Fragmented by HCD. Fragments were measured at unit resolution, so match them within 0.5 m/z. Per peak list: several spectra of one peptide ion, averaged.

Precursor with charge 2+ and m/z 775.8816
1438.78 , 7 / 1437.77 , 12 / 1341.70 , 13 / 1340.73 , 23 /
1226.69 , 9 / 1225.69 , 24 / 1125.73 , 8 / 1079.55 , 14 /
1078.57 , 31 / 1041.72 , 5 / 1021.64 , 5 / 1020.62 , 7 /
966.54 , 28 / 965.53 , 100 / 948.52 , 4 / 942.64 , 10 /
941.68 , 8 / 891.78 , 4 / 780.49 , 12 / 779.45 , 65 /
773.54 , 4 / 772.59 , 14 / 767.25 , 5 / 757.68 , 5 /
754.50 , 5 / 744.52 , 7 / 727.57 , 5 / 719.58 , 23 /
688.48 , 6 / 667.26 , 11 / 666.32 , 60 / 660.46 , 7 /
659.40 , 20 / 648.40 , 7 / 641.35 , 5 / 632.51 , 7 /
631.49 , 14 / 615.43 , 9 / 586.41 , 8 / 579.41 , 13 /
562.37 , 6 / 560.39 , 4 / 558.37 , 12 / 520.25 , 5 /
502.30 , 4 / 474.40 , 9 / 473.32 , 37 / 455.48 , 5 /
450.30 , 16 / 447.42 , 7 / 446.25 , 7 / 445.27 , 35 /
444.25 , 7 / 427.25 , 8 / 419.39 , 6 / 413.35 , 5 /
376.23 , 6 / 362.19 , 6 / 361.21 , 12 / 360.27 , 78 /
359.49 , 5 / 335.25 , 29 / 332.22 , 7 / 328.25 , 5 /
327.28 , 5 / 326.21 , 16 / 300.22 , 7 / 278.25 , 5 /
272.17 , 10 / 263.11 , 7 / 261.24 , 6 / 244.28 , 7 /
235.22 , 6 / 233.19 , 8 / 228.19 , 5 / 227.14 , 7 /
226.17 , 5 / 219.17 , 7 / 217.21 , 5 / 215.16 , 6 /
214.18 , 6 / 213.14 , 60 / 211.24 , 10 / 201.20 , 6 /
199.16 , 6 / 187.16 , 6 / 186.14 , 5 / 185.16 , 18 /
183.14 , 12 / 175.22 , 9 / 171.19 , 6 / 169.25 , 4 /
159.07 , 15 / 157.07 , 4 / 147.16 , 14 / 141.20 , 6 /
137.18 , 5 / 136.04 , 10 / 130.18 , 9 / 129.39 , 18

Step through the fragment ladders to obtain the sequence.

Neutral mass 1549.749 Da (precursor m/z 775.8816, 2+).

y-ion ladder, read starting at the C-terminus, from H2O plus a proton (19.018):
y1 147.16: +128.14 = K/Q
y2 278.25: +131.09 = M
y3 335.25: +57.00 = G
y4 450.30: +115.05 = D
y5 579.41: +129.11 = E
y6 666.32: +86.91 = S
y7 779.45: +113.13 = L/I
y8 965.53: +186.08 = W
y9 1078.57: +113.04 = L/I
y10 1225.69: +147.12 = F
y11 1340.73: +115.04 = D
y12 1437.77: +97.04 = P
From the end of the y ladder to the whole peptide (MH+): 112.99 = L/I

Take a proton (1.007) as the start and read the b series from the N-terminus:
b2 211.24: +210.23 = a gap that fits L/I + P (order open)
b3 326.21: +114.97 = D
b4 473.32: +147.11 = F
b5 586.41: +113.09 = L/I
b6 772.59: +186.18 = W

For the matched peptide, IPDFLWISEDGMK, the calculated mass is 1549.749 Da. Telling L from I or K from Q takes more than these masses.

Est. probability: 99%
Labelled peaks:
y8 965.53
y7 779.45
y6 666.32
b4 473.32
a4 445.27
y9 1078.57
y3 335.25
y8 M+1 966.54
y10 1225.69
y11 1340.73
y12++ 719.58
y4 450.30
b3 326.21
immonium W 159.07
y1 147.16
b6 772.59
y9 M+1 1079.55
y11 M+1 1341.70
y5 579.41
y7 M+1 780.49
y12 1437.77
a5 558.37
a2 183.14
y6 M+1 667.26
b2 211.24
y10 M+1 1226.69
b4 M+1 474.40
b5 586.41
y6-H2O 648.40
a6 744.52
y12 M+1 1438.78
y5-NH3 562.37
y2-NH3 261.24
y2 278.25
b6-H2O 754.50
b6 M+1 773.54
y8-NH3 948.52